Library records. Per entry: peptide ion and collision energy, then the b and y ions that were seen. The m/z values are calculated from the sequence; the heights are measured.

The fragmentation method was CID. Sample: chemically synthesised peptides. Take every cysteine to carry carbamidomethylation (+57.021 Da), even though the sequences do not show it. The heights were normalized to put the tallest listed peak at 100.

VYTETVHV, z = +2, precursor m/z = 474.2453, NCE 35
(685.352, 100) <y6>
(263.139, 38) <b2>
(415.706, 23) <b7++>
(584.304, 9) <y5>
(364.187, 6) <b3>
(424.711, 6) <y7++>
(455.261, 6) <y4>
(848.415, 4) <y7>
(255.145, 3) <y2>
(343.179, 3) <y6++>
(830.404, 3) <b7>
(354.214, 2) <y3>
(493.229, 2) <b4>
(594.277, 1) <b5>
(693.345, 1) <b6>

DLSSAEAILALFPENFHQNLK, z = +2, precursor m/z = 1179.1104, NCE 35
(1126.564, 100) <y9>
(1273.632, 73) <y10>
(1386.716, 33) <y11>
(1457.754, 31) <y12>
(971.504, 23) <b10>
(1570.838, 23) <y13>
(1571.795, 20) <b15>
(900.467, 16) <y7>
(1084.589, 15) <b11>
(787.383, 11) <b8>
(1231.657, 8) <b12>
(674.299, 7) <b7>
(639.357, 5) <y5>
(1683.922, 5) <y14>
(786.426, 4) <y6>
(1029.511, 3) <y8>
(1121.597, 3) <y20++>
(785.922, 2) <y13++>
(877.983, 2) <y15++>
(1049.516, 2) <b19++>
(1754.959, 2) <y15>
(502.298, 1) <y4>
(637.320, 1) <y10++>
(842.464, 1) <y14++>
(942.504, 1) <y16++>
(1021.539, 1) <y18++>
(1106.058, 1) <b20++>
(1855.922, 1) <b17>
(1983.981, 1) <b18>

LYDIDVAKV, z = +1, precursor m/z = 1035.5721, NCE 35
(790.398, 100) <b7>
(719.361, 85) <b6>
(644.398, 57) <y6>
(620.293, 42) <b5>
(392.182, 36) <b3>
(918.493, 33) <b8>
(416.287, 29) <y4>
(531.314, 24) <y5>
(759.425, 21) <y7>
(317.218, 6) <y3>
(505.266, 6) <b4>
(922.488, 6) <y8>

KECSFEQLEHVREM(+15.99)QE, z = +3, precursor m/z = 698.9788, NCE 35
(983.917, 100) <y15++>
(644.785, 61) <b10++>
(919.396, 59) <y14++>
(974.438, 36) <b15++>
(910.409, 35) <b14++>
(807.367, 24) <y6>
(944.425, 24) <y7>
(839.380, 19) <y13++>
(708.298, 17) <y5>
(836.891, 17) <b13++>
(909.377, 17) <b7>
(472.716, 15) <y7++>
(1151.504, 13) <b9>
(781.319, 12) <b6>
(772.370, 11) <b12++>
(657.809, 9) <y10++>
(455.192, 8) <b7++>
(552.197, 8) <y4>
(652.276, 8) <b5>
(1073.468, 8) <y8>
(258.145, 7) <b2>
(593.780, 5) <y9++>
(722.330, 5) <y11++>
(1022.461, 5) <b8>
(276.119, 4) <y2>
(423.154, 4) <y3>
(537.238, 4) <y8++>
(576.255, 4) <b9++>
(795.865, 4) <y12++>
(391.163, 3) <b6++>
(418.175, 3) <b3>
(505.208, 3) <b4>
(1186.552, 3) <y9>
(511.734, 1) <b8++>

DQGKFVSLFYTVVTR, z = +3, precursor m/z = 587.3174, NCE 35
(575.351, 100) <y5>
(375.235, 71) <y3>
(738.414, 48) <y6>
(474.303, 46) <y4>
(511.769, 41) <b9++>
(576.278, 30) <b5>
(693.359, 29) <b12++>
(643.824, 27) <b11++>
(875.462, 25) <b8>
(429.209, 24) <b4>
(369.711, 18) <y6++>
(276.167, 16) <y2>
(793.417, 16) <b14++>
(675.346, 15) <b6>
(885.483, 15) <y7>
(1022.531, 14) <b9>
(438.235, 12) <b8++>
(443.245, 12) <y7++>
(742.893, 12) <b13++>
(758.930, 10) <y13++>
(543.303, 9) <y9++>
(762.378, 7) <b7>
(215.108, 6) <b4++>
(244.093, 5) <b2>
(499.787, 4) <y8++>
(175.119, 3) <y1>
(288.179, 3) <y5++>
(593.301, 2) <b10++>
(822.959, 2) <y14++>
(1185.594, 2) <b10>
(301.114, 1) <b3>
(381.693, 1) <b7++>
(592.837, 1) <y10++>
(730.419, 1) <y12++>

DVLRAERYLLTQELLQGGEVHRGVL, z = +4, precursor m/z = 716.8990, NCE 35
(850.970, 100) <b14++>
(794.428, 87) <b13++>
(907.512, 72) <b15++>
(684.367, 45) <b6>
(923.506, 35) <y9>
(971.541, 27) <b16++>
(1093.084, 23) <b19++>
(581.352, 18) <y5>
(667.037, 17) <b17+++>
(680.420, 15) <y6>
(866.484, 11) <y8>
(1051.564, 11) <y10>
(462.257, 9) <y9++>
(582.828, 9) <y11++>
(1000.052, 9) <b17++>
(859.801, 8) <b22+++>
(1028.563, 8) <b18++>
(444.293, 7) <y4>
(729.907, 7) <b12++>
(807.768, 7) <b21+++>
(809.463, 7) <y7>
(911.831, 7) <b24+++>
(1142.618, 7) <b20++>
(665.878, 6) <b11++>
(526.286, 5) <y10++>
(529.954, 5) <b13+++>
(615.354, 5) <b10++>
(340.714, 3) <y6++>
(583.660, 3) <y16+++>
(686.044, 3) <b18+++>
(291.180, 2) <y5++>
(433.746, 2) <y8++>
(558.812, 2) <b9++>
(605.344, 2) <b15+++>
(639.370, 2) <y12++>
(727.743, 2) <y19+++>
(846.470, 2) <y22+++>
(1164.648, 2) <y11>
(675.709, 1) <y18+++>
(818.444, 1) <y15++>
(874.986, 1) <y16++>
(917.187, 1) <y24+++>